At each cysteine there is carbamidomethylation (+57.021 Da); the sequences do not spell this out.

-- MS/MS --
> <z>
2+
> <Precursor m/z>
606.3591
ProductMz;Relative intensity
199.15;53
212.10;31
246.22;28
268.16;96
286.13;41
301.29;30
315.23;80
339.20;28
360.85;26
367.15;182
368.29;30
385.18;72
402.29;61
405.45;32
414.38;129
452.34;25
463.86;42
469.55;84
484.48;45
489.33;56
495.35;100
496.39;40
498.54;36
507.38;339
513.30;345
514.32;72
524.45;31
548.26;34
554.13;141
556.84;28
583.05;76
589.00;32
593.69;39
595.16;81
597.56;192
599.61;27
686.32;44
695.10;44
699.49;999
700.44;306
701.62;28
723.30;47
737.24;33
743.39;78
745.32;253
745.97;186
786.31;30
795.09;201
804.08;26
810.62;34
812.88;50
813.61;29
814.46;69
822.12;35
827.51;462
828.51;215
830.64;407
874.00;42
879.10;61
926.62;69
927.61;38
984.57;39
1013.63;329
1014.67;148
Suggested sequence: VVSVQPLSGVAR (confidence 0.99)
PTMs: none
Chemical formula: C53H94N16O16
Theoretical neutral mass: 1210.7034 Da
Explained intensity: 61%
Cleavages seen: 8 of 11
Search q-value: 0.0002
Order not fixed by the main ion series: P6-L7, G9-V10, A11-R12
Assigned peaks:
199.15	b2
246.22	y2
268.16	b3-H2O
286.13	b3
367.15	b4-H2O
402.29	y4
414.38	y8²⁺
463.86	y9²⁺
489.33	y5
495.35	b5-H2O
507.38	y10²⁺
513.30	b5
514.32	b5 iso1
556.84	y11²⁺
597.56	parent-H2O²⁺
699.49	y7
700.44	y7 iso1
827.51	y8
828.51	y8 iso1
926.62	y9
927.61	y9 iso1
1013.63	y10
1014.67	y10 iso1

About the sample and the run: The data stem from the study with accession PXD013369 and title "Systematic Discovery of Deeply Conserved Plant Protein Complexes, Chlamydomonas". Organism(s): Chlamydomonas reinhardtii. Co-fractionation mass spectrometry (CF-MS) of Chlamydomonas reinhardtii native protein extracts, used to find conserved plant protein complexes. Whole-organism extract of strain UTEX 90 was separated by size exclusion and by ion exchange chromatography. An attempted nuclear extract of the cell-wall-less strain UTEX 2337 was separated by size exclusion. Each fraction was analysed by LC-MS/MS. Conditions of this sample: run type: fraction series; strain: UTEX 2337 (cell wall-less); material: whole cells; extract: nuclear extract (CelLytic PN kit); method: size exclusion fractionation (BioSep-SEC-s4000), Orbitrap Fusion; fraction: 27. Protein cleavage by trypsin. Fragment tolerance: 0.5 m/z.